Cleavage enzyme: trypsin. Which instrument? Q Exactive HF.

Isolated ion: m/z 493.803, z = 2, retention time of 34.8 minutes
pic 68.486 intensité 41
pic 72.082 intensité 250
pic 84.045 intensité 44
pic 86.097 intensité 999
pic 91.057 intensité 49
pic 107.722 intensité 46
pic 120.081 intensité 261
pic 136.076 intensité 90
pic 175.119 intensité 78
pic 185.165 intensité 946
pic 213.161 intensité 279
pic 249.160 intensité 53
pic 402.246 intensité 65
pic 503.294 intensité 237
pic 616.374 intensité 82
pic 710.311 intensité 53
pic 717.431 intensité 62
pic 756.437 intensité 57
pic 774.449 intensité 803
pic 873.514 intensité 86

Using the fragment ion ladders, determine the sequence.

Taking the precursor at m/z 493.803 with its charge of 2+, we get a neutral mass of 985.591 Da.

y ions in order from the C-terminus, measured from water plus a proton (19.018):
y1 175.119: +156.101 = R
y3 402.246: +227.127 = a gap that may be A + R, or L/I + N, or Q + V (this step gives no order)
y4 503.294: +101.048 = T
y5 616.374: +113.080 = L/I
y6 717.431: +101.057 = T
y7 774.449: +57.018 = G
y8 873.514: +99.065 = V
Delta mass, final y ion to intact peptide (MH+): 113.08 = L/I

So far the sequence reads LVGTLT[227.127]R, with masses in place of the unread parts. I and L are not distinguished.

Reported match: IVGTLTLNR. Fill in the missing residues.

LN weighs 227.127, for the gap of 227.127.
Total: 985.592 Da calculated, 985.591 Da from the precursor.

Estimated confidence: 0.99
Peak labels: y1 +R 175.119, y3 +LN 402.246, y4 +T 503.294, y5 +L 616.374, y6 +T 717.431, y7 +G 774.449, y8 +V 873.514, b2 +IV 213.161, y7-H2O 756.437, a2 185.165, imm V 72.082, imm L/I 86.097